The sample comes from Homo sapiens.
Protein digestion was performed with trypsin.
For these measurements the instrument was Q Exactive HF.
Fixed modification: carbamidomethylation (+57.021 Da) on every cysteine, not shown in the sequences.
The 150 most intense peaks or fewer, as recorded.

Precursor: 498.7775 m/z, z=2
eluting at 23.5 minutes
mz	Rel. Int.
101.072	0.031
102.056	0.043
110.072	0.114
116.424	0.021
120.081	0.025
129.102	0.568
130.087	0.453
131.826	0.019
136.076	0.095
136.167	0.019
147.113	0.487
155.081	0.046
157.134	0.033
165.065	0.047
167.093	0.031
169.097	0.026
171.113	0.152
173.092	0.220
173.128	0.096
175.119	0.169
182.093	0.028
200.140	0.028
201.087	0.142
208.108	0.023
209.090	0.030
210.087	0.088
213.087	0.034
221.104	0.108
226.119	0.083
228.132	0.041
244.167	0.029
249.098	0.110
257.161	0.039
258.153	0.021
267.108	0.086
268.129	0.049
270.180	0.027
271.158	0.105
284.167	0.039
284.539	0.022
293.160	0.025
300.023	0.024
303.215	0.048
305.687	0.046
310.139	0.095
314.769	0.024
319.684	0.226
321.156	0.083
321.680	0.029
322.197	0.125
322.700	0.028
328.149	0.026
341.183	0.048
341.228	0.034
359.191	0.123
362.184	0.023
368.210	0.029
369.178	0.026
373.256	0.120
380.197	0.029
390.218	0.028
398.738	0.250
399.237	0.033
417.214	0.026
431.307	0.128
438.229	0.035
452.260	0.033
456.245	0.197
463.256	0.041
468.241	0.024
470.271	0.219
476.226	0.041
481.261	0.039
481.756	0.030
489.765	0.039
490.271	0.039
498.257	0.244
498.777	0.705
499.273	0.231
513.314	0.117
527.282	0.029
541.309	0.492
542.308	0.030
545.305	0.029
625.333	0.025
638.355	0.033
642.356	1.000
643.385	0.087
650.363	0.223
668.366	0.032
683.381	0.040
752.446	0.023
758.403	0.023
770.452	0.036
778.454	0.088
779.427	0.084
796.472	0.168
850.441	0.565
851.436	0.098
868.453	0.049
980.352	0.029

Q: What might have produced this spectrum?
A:
* AELRAPPDK - 0.99

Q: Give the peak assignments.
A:
| m/z | ion |
|---|---|
| 147.113 | y1 |
| 359.191 | y3 |
| 456.245 | y4 |
| 527.282 | y5 |
| 683.381 | y6 |
| 796.472 | y7 |
| 398.738 | y7++ |
| 463.256 | y8++ |
| 201.087 | b2 |
| 470.271 | b4 |
| 541.309 | b5 |
| 271.158 | b5++ |
| 638.355 | b6 |
| 319.684 | b6++ |
| 368.210 | b7++ |
| 850.441 | b8 |
| 129.102 | y1-H2O |
| 130.087 | y1-NH3 |
| 341.183 | y3-H2O |
| 438.229 | y4-H2O |
| 778.454 | y7-H2O |
| 390.218 | y7-NH3++ |
| 452.260 | b4-H2O |
| 417.214 | b8-NH3++ |
| 173.092 | a2 |
| 513.314 | a5 |
| 489.765 | parent-H2O++ |
| 490.271 | parent-NH3++ |
| 498.777 | parent++ |
| 169.097 | int. AP |
| 213.087 | int. PD |
| 310.139 | int. PPD |
| 341.228 | int. LRA |
| 399.237 | int. ELR |
| 102.056 | imm E |
| 542.308 | b5 M+1 |

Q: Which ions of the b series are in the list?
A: b2, b4, b5, b6, b7 and b8.

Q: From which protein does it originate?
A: Prenylcysteine oxidase 1 (PCYOX1, Q9UHG3), residues 28 to 36.

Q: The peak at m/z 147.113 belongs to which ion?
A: For m/z 147.113, the assignment is y1: the last residue (K), charge 1+.

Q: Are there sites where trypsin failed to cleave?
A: 1: after R4.